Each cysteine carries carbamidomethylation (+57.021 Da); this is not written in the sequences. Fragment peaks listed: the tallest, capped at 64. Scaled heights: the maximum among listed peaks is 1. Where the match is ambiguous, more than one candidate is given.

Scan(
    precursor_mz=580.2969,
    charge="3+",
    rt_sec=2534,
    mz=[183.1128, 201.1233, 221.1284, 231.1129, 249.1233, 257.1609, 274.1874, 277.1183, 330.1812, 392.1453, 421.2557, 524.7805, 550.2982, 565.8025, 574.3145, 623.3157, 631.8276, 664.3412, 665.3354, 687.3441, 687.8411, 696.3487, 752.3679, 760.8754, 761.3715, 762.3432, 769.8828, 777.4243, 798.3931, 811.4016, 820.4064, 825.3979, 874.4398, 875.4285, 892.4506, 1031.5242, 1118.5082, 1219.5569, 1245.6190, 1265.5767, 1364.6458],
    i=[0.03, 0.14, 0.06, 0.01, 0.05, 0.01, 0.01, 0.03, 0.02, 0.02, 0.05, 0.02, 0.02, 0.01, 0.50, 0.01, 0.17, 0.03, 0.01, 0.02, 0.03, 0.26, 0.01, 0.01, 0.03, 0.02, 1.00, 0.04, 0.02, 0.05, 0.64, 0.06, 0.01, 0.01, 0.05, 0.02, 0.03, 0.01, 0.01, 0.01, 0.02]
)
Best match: VTFEDVRDLNEFVR
Confidence in the match: 0.99
Mods: none; Theoretical neutral mass: 1737.8686 Da; Explained intensity: 95%; Cleavages seen: 12 of 13; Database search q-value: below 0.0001; Species: Chaetomium thermophilum; Neutral mass: 1737.869 Da; Residues the ladder does not order: V13-R14
Fragment annotation: 183.1128 b2-H2O+, 201.1233 b2+, 221.1284 int. TF-CO, 231.1129 int. TF-H2O, 249.1233 int. TF, 257.1609 y2-NH3+, 274.1874 y2+, 277.1183 int. FE, 330.1812 b3-H2O+, 392.1453 int. FED, 421.2557 y3+, 524.7805 y8++, 550.2982 y4+, 565.8025 y9-NH3++, 574.3145 y9++, 623.3157 y10-NH3++, 631.8276 y10++, 664.3412 y5+, 687.3441 y11-H2O++, 687.8411 y11-NH3++, 696.3487 y11++, 760.8754 y12-H2O++, 761.3715 y12-NH3++, 769.8828 y12++, 777.4243 y6+, 811.4016 y13-H2O++, 820.4064 y13++, 874.4398 y7-H2O+, 875.4285 y7-NH3+, 892.4506 y7+, 1031.5242 y8-NH3+, 1245.6190 y10-NH3+

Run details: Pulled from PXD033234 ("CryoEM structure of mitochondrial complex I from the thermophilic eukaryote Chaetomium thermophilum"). The sample derives from Thermochaetoides thermophila. Sample details: material: purified mitochondrial complex I. The digestion used trypsin. Instrument: Orbitrap Fusion Lumos; fragmentation: HCD.